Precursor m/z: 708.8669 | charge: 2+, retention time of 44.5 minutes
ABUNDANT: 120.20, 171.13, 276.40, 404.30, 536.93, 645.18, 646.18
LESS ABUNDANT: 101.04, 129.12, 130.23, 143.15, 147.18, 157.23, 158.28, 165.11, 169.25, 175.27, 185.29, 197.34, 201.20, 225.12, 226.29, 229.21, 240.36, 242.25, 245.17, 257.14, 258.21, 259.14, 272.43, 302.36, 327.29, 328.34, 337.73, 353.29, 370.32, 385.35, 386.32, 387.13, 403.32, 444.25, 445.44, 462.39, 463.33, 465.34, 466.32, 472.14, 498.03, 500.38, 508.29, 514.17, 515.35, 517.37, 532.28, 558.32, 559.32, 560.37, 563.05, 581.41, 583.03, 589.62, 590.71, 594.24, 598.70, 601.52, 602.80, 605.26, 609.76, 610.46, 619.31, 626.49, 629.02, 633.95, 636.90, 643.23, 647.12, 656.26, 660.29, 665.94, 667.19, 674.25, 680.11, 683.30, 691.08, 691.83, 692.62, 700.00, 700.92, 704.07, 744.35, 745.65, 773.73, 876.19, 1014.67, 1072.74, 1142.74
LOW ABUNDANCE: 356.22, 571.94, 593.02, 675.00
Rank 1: VASSPVMVSN(deam)PATR
Estimated confidence: favoured
Precursor neutral mass: 1415.719 Da
Peak annotations:
143.15: a2
157.23: y1-H2O
171.13: b2
175.27: y1
240.36: b3-H2O
258.21: b3
276.40: y2
327.29: b4-H2O
444.25: y4
536.93: y10++
700.00: p-H2O++
745.65: y7
1072.74: y10

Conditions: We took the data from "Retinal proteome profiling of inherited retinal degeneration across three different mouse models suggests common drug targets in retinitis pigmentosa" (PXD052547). The sample under study is from Mus musculus. Sample conditions: material: retina; genotype: RhoP23H/WT heterozygous; health: retinitis pigmentosa model (autosomal dominant). The enzyme used for digestion was trypsin. MS2 spectra: HCD, acquired on Orbitrap Fusion Lumos. Expect fragment mass errors of up to 0.5 m/z.